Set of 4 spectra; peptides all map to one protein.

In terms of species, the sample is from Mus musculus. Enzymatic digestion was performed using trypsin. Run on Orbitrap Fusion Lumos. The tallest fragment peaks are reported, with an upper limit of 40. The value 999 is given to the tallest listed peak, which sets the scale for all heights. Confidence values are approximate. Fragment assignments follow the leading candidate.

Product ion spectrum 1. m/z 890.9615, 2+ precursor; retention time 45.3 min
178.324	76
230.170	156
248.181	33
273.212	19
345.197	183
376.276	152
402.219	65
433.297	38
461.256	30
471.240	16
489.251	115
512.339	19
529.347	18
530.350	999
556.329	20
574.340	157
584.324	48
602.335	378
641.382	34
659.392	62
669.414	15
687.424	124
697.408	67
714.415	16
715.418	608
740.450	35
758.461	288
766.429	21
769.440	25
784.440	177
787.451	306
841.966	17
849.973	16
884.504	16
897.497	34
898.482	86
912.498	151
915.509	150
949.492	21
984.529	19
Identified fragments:
y1 +K[+229.1629] 376.276
y2 +G 433.297
y3 +P 530.350
y4 +E 659.392
y6 +AG 787.451
y7 +Q 915.509
b1 +[+229.1629]-D 345.197
b2 +G 402.219
b3 +S 489.251
b4 +L 602.335
b5 +I 715.418
y3-H2O 512.339
y4-H2O 641.382
y6-H2O 769.440
y7-H2O 897.497
y7-NH3 898.482
b3-H2O 471.240
b4-H2O 584.324
b5-H2O 697.408
a3 461.256
a4 574.340
a5 687.424
cleaved tag 230.170
Possible identities:
1. [+229.1629]-DGSLIC[+47.9847]QAGEPGK[+229.1629] | 90%

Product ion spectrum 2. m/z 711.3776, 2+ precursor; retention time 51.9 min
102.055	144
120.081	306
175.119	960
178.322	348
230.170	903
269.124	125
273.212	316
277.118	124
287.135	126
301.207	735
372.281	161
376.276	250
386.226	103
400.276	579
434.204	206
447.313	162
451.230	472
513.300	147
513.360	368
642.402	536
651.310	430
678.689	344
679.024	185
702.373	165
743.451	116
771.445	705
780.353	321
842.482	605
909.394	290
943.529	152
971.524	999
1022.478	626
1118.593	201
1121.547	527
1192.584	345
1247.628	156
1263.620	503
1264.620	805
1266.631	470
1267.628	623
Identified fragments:
y1 +R 175.119
y3 +FQ[+0.9840] 451.230
y5 +AE 651.310
y6 +E 780.353
y7 +E 909.394
y8 +L 1022.478
y9 +V 1121.547
b1 +[+229.1629]-A 301.207
b2 +V 400.276
b3 +L 513.360
b4 +E 642.402
b5 +E 771.445
b6 +A 842.482
b7 +E 971.524
b8 +F 1118.593
b9 +Q[+0.9840] 1247.628
y2-NH3 287.135
y3-NH3 434.204
a1 273.212
a2 372.281
a5 743.451
a7 943.529
parent-H2O++ 702.373
internal EF 277.118
immonium E 102.055
immonium F 120.081
cleaved tag 230.170
Possible identities:
1. [+229.1629]-AVLEEAEFQ[+0.9840]R | 99%

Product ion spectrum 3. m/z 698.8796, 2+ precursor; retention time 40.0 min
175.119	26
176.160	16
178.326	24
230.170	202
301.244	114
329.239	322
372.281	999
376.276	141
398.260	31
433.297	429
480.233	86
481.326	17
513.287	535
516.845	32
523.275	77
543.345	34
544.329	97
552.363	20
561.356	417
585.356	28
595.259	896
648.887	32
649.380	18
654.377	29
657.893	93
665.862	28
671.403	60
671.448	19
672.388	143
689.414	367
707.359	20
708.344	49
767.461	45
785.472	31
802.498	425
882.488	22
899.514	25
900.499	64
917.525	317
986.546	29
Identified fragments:
y1 +K[+229.1629] 376.276
y2 +G 433.297
y3 +Q 561.356
y4 +Q 689.414
y5 +L 802.498
y6 +D 917.525
b1 +[+229.1629]-V 329.239
b2 +C[+47.9847] 480.233
b3 +D 595.259
b4 +L 708.344
y3-H2O 543.345
y3-NH3 544.329
y4-H2O 671.403
y4-NH3 672.388
y5-NH3 785.472
y6-H2O 899.514
y6-NH3 900.499
a1 301.244
cleaved tag 230.170
Possible identities:
1. [+229.1629]-VC[+47.9847]DLQQGK[+229.1629] | 90%

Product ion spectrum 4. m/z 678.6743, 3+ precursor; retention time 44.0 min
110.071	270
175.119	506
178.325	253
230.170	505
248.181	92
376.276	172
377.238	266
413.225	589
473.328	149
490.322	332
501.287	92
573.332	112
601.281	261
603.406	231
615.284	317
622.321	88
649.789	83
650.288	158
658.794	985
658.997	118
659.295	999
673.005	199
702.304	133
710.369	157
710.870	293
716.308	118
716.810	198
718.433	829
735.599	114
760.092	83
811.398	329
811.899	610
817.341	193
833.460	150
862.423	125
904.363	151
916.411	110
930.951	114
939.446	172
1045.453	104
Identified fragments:
y1 +R 175.119
y3 +TH 413.225
y5 +SD 615.284
y7 +SD 817.341
y8 +V 916.411
y9 +E 1045.453
y10++ +R 601.281
y11++ +D 658.794
y12++ +N[+0.9840] 716.308
b1 +[+229.1629]-F 377.238
b2 +I 490.322
b3 +I 603.406
b4 +N[+0.9840] 718.433
b5 +D 833.460
b10++ 710.369
b12++ +SD 811.398
y11-H2O++ 649.789
y11-NH3++ 650.288
parent-NH3+++ 673.005
immonium H 110.071
cleaved tag 230.170
y11++ M+1 659.295
y12++ M+1 716.810
b12++ M+1 811.899
Possible identities:
1. [+229.1629]-FIIN[+0.9840]DREVSDSDTHR | 99%

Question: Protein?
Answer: Myomesin 2 (Myom2, Q14BI5).

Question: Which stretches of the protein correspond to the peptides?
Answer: DGSLICQAGEPGK (190-202), VCDLQQGK (874-881), FIINDREVSDSDTHR (1049-1063), AVLEEAEFQR (1112-1121).

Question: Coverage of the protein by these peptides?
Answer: Residue count: 46 covered of 1463 total (3%).